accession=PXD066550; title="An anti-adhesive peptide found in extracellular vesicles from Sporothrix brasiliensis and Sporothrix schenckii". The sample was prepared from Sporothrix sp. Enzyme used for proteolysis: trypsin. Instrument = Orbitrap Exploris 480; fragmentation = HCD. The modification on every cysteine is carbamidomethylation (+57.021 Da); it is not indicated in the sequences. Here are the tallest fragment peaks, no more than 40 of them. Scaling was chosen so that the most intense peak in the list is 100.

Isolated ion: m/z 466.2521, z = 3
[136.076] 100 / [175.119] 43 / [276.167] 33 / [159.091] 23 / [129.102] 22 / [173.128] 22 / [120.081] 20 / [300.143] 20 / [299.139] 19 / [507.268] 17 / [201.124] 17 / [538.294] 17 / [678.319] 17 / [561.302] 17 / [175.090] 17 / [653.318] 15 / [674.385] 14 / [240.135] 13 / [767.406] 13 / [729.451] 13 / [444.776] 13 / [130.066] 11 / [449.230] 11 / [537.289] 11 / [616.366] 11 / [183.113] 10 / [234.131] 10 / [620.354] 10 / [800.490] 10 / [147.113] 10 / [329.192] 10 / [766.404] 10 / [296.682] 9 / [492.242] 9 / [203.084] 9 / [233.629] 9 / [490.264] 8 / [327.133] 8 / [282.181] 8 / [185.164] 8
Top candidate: ALHNAIVWTDTR, 0.99
Modifications: none
Elemental formula: C62H97N19O18
Matched intensity: 23%
Bond coverage: 6 of 11
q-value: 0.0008
Order taken from the database: A1-A5, T9-D10
Annotated peaks:
159.091	imm. W
175.119	y_1
276.167	y_2
492.242	y_4
507.268	b_5
620.354	b_6
678.319	y_5